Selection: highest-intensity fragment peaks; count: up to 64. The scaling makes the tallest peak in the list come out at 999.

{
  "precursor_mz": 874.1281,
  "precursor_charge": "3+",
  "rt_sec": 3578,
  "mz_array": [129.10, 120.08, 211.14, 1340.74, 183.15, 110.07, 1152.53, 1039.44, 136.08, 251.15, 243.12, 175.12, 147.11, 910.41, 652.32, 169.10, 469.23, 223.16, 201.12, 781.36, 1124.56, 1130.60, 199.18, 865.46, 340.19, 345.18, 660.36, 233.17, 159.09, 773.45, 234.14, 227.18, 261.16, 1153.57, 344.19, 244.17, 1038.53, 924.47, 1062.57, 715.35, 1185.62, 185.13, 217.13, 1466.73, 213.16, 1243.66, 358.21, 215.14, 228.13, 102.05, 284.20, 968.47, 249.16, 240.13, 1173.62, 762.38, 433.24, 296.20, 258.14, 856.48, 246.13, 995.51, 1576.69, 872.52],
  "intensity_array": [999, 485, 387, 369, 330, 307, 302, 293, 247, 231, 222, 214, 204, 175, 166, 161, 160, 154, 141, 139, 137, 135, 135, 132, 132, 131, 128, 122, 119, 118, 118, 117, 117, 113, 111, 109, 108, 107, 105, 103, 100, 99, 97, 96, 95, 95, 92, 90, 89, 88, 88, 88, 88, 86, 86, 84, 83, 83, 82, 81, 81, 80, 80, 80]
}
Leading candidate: HLQC(cam)LEEELKPLEEVLNLAQSK - very strong
Mods: carbamidomethylation on C4; Formula: C114H190N30O38S; Matched intensity: 47%; Bond coverage: 14 of 21; Order taken from the database: H1-L2, Q3-L5, P11-L12, N17-L18, A19-Q20
What each peak is:
102.05 → immonium E
110.07 → immonium H
129.10 → y1-H2O
147.11 → y1
223.16 → a2
234.14 → y2
251.15 → b2
340.19 → internal-PLE
344.19 → y3-H2O
345.18 → y3-NH3
433.24 → y4
469.23 → internal-PLEE
652.32 → b5
660.36 → y6
773.45 → y7
781.36 → b6
872.52 → y8
910.41 → b7
924.47 → b15^2+
1039.44 → b8
1130.60 → y10
1152.53 → b9
1185.62 → y20^2+
1340.74 → y12

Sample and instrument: Which fragmentation method? HCD. Sample: chemically synthesised peptides.